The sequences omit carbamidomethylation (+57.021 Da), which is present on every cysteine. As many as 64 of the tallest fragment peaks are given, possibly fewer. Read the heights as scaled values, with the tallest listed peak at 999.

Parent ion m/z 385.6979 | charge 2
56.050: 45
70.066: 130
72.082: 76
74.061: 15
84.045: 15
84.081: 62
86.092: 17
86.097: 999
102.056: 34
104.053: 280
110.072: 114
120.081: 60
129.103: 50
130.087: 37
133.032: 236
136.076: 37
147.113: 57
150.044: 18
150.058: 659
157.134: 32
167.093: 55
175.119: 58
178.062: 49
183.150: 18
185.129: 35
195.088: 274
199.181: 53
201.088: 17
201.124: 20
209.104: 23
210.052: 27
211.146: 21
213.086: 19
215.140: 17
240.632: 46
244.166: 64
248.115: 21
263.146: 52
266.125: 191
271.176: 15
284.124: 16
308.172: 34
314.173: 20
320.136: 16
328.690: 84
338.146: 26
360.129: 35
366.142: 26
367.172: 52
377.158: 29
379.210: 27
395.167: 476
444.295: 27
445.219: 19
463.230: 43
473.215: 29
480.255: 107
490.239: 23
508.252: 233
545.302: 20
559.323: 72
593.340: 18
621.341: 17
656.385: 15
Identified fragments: {"84.045": "imm(E-18)", "86.097": "imm(L/I)", "102.056": "imm(E)", "104.053": "imm(M)", "110.072": "imm(H)", "150.058": "y1", "167.093": "a2", "195.088": "b2", "201.088": "internal AE", "209.104": "internal HA", "248.115": "b3-18", "263.146": "y2", "266.125": "b3", "314.173": "internal AEI", "320.136": "internal HAE-18", "338.146": "internal HAE", "367.172": "a4", "377.158": "b4-18", "395.167": "b4", "480.255": "a5", "490.239": "b5-18", "508.252": "b5", "593.340": "a6", "621.341": "b6"}
Proposed peptide: GHAEILM
Est. probability: 0.95
PTMs: none; Mass error: +2.6 ppm; Intensity explained: 68%; Backbone bonds with an ion: 5 of 6; Measured neutral mass: 769.381 Da

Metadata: Species in the dataset: Caenorhabditis elegans and Homo sapiens. The peptides come from proteins digested with trypsin. For these measurements the instrument was Q Exactive HF and fragmentation was done by HCD.